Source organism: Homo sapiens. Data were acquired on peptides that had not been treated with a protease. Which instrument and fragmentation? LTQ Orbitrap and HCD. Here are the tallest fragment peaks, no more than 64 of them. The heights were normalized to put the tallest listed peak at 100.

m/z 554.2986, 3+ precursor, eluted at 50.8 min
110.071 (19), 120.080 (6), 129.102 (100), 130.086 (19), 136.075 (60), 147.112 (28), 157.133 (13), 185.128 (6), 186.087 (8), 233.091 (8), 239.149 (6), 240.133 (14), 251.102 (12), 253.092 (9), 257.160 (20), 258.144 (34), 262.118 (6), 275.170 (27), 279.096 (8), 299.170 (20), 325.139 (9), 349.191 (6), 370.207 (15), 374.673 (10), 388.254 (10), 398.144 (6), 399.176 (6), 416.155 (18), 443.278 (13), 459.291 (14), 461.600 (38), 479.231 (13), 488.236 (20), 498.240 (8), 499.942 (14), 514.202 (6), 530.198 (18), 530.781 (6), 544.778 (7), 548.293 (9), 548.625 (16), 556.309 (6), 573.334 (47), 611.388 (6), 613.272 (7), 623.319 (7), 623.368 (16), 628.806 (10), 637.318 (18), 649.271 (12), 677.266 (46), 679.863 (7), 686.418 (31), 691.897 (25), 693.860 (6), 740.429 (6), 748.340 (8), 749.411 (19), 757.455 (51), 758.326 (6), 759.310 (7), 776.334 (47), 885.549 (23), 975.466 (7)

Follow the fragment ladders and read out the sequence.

The 3+ precursor ion, m/z 554.2986, has neutral mass 1659.874 Da.

y ions, from the C-terminus, starting at water plus a proton (19.018):
y1 147.112: +128.094 = K
y2 275.170: +128.058 = Q
y3 388.254: +113.084 = L/I
y4 459.291: +71.037 = A
y5 573.334: +114.043 = N
y6 686.418: +113.084 = L/I
y7 757.455: +71.037 = A
y8 885.549: +128.094 = K
Taking the last y ion from MH+ leaves 775.33 = a gap, not read here

b series, read from the N-terminus, starting from a proton (1.007):
b2 279.096: +278.089 = a gap consistent with D + Y, or M + M(+15.99)
b3 416.155: +137.059 = H
b4 530.198: +114.043 = N
b5 677.266: +147.068 = F
b6 776.334: +99.068 = V
b8 975.466: +199.132 = a gap consistent with A + K

That gives [278.089]HNFVKALNALQK; these steps do not settle the rest. I and L are not distinguished.

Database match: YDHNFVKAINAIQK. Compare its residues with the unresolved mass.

YD weighs 278.090, for the gap of 278.089.
Calculated mass 1659.873 Da; observed 1659.874 Da.

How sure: 99%
What each peak is: 147.112 = y1, 275.170 = y2, 388.254 = y3, 459.291 = y4, 573.334 = y5, 686.418 = y6, 757.455 = y7, 885.549 = y8, 443.278 = y8 2+, 623.368 = y11 2+, 691.897 = y12 2+, 461.600 = y12 3+, 749.411 = y13 2+, 499.942 = y13 3+, 279.096 = b2, 416.155 = b3, 530.198 = b4, 677.266 = b5, 776.334 = b6, 975.466 = b8, 488.236 = b8 2+, 544.778 = b9 2+, 637.318 = b11 2+, 693.860 = b12 2+, 129.102 = y1-H2O, 130.086 = y1-NH3, 257.160 = y2-H2O, 258.144 = y2-NH3, 556.309 = y5-NH3, 740.429 = y7-NH3, 398.144 = b3-H2O, 758.326 = b6-H2O, 759.310 = b6-NH3, 479.231 = b8-H2O 2+, 628.806 = b11-NH3 2+, 251.102 = a2, 649.271 = a5, 748.340 = a6, 548.293 = parent-H2O 3+, 548.625 = parent-NH3 3+, 157.133 = int AI-CO, 185.128 = int AI, 186.087 = int NA, 253.092 = int DH, 262.118 = int NF, 299.170 = int AIN, 370.207 = int AINA, 399.176 = int HNF, 514.202 = int DHNF, 110.071 = imm. H, 120.080 = imm. F, 136.075 = imm. Y